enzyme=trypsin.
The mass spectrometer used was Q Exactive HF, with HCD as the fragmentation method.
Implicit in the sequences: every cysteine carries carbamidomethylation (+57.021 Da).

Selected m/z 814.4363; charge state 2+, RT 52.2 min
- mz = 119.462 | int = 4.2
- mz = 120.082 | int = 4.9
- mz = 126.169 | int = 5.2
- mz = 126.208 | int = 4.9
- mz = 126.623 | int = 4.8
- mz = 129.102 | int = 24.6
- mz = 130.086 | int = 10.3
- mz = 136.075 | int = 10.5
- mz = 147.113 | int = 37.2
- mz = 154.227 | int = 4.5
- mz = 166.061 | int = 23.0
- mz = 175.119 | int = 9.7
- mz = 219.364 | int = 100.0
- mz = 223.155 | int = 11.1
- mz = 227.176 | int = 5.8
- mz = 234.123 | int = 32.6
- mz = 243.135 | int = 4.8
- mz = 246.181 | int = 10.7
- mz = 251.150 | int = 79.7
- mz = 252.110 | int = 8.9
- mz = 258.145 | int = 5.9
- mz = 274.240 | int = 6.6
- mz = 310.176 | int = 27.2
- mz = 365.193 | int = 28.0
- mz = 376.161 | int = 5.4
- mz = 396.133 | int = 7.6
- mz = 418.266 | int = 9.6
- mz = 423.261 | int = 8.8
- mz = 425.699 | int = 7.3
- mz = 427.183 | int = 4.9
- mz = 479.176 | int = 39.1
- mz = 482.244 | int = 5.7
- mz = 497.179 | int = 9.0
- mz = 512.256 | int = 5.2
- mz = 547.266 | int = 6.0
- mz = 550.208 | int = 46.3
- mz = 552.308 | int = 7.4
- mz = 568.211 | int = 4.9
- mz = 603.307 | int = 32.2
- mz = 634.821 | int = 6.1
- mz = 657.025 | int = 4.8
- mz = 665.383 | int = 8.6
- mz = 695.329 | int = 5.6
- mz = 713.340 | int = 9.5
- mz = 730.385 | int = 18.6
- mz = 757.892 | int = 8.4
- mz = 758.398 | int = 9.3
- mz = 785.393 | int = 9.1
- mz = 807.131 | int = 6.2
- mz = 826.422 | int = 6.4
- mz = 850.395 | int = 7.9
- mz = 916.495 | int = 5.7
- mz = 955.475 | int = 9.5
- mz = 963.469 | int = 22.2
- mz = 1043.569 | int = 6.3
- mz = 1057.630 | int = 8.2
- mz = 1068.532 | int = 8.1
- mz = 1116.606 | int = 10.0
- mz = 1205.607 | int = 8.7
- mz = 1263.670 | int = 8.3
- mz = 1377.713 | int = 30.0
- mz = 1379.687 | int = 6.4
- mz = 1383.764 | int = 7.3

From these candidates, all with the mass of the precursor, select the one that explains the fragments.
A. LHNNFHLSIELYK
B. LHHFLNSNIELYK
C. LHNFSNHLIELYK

C

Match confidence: secure
Fragment matches:
  147.11 y1
  310.18 y2
  423.26 y3
  552.31 y4
  665.38 y5
  1116.61 y9
  1263.67 y10
  1377.71 y11
  757.89 y12^2
  251.15 b2
  365.19 b3
  512.26 b4
  713.34 b6
  850.40 b7
  425.70 b7^2
  963.47 b8
  482.24 b8^2
  1205.61 b10
  603.31 b10^2
  129.10 y1-H2O
  130.09 y1-NH3
  695.33 b6-H2O
  223.16 a2
  227.18 internal-LI
  243.14 internal-IE
  252.11 internal-HN
  120.08 immonium F
  136.08 immonium Y
  758.40 y12^2 13C